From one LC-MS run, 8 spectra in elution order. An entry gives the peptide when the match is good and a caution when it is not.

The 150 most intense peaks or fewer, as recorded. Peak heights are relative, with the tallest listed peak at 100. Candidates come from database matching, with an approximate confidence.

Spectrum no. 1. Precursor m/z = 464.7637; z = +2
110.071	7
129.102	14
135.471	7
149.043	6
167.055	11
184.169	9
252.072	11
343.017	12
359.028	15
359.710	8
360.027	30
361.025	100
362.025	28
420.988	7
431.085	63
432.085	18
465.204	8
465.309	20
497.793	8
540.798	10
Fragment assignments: nothing assigned
Best candidate: none found

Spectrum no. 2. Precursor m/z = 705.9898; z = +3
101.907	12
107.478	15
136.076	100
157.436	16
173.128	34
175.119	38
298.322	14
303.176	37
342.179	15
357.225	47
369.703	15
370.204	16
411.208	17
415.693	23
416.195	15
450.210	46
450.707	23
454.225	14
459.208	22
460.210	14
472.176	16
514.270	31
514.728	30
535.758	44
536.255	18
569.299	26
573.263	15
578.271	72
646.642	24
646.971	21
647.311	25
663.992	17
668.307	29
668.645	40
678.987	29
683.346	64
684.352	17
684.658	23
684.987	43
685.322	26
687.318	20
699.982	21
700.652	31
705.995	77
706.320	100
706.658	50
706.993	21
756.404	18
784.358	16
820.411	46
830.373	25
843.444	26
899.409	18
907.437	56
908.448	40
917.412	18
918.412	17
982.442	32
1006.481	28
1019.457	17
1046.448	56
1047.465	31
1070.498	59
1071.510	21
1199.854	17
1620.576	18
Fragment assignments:
175.119,y1+
303.176,y2+
450.210,y3+
578.271,y4+
820.411,y5+
907.437,y6+
454.225,y6++
1070.498,y7+
535.758,y7++
357.225,b3+
569.299,b5+
683.346,b6+
342.179,b6++
830.373,b7+
415.693,b7++
917.412,b8+
459.208,b8++
1046.448,b9+
514.270,y4-CH4SO+
756.404,y5-CH4SO+
843.444,y6-CH4SO+
899.409,b8-H2O+
514.728,b9-H2O++
173.128,a2+
684.658,precursor-CH4SO+++
699.982,precursor-H2O+++
136.076,Y immonium
416.195,b7++ isotope
536.255,y7++ isotope
684.352,b6+ isotope
684.987,precursor-CH4SO+++ isotope
685.322,precursor-CH4SO+++ 2nd isotope
908.448,y6+ isotope
918.412,b8+ isotope
1071.510,y7+ isotope
Best candidate: SIRPDNM(ox)SEYSK(gg)QM(ox)QR (secure)
Elemental formula: C84H138N28O32S2 | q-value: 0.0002

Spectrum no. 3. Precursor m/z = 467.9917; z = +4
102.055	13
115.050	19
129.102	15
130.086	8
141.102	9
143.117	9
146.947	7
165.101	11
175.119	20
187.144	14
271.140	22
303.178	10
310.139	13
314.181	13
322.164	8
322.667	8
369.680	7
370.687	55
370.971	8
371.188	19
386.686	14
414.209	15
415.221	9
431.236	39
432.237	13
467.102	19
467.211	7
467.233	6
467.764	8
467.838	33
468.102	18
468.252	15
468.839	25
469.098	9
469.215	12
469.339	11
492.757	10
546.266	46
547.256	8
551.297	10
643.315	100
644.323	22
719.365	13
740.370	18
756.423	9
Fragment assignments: nothing assigned
Best candidate: none found

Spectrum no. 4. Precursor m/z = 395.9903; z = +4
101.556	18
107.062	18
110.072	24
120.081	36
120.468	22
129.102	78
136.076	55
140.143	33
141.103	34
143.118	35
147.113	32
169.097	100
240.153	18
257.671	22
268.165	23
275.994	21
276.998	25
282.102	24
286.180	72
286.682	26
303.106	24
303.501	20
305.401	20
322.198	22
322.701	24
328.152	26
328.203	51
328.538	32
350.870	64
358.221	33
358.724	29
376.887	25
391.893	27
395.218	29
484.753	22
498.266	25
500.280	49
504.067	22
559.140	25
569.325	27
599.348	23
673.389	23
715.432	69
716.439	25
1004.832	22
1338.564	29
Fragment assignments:
147.113,y1+
715.432,y6+
358.221,y6++
328.203,y9+++
500.280,b3+
599.348,b4+
129.102,y1-H2O+
328.538,y9+++ isotope
358.724,y6++ isotope
716.439,y6+ isotope
Best candidate: K(gg)KEVPAVPETLKK (favoured); or KK(gg)EVPAVPETLKK (outside chance)
Too few site-determining ions to place the modification firmly.

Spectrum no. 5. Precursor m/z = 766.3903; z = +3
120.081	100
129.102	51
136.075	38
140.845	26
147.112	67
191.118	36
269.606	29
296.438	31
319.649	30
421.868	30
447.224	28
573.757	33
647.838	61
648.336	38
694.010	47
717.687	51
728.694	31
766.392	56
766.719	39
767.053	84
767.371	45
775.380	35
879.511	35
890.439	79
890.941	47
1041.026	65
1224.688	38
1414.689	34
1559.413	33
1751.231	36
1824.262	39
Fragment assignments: nothing assigned
Best candidate: none found

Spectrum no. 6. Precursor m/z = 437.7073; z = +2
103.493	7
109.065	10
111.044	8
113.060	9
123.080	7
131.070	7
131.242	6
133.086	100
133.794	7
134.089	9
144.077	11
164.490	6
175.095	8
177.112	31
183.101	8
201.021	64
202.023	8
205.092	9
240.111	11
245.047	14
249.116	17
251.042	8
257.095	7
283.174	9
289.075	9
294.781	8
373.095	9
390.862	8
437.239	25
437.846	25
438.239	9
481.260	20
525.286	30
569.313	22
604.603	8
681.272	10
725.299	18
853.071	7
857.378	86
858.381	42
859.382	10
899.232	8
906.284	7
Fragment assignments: nothing assigned
Best candidate: no confident match

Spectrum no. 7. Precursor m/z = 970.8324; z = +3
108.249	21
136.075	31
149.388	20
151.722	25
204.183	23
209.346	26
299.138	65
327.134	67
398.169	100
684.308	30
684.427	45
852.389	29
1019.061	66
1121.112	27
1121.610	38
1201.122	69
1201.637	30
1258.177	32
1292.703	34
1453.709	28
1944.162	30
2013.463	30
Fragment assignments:
684.427,y6+
1292.703,y25++
327.134,b2+
398.169,b3+
299.138,a2+
136.075,Y immonium
Best candidate: YYALC(cam)GFGGVLSC(cam)GLTHTAVVPLDLVK (uncertain)

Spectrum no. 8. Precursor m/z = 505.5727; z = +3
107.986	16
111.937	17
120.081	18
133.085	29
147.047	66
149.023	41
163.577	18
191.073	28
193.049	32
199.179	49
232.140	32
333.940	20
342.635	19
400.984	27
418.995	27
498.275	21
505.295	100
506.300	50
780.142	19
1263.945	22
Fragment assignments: nothing assigned
Best candidate: unidentified

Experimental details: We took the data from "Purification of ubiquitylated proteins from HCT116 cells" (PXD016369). In terms of species, the sample is from Homo sapiens. Conditions of this sample: strain: HCT116; material: cells; health: colon carcinoma; treatment: untreated; dose: 0 M; time: 0 min; extract: di-Gly peptide enrichment of TUBE-captured ubiquitylated proteins. Proteins were subjected to digestion with trypsin. The data come from Q Exactive.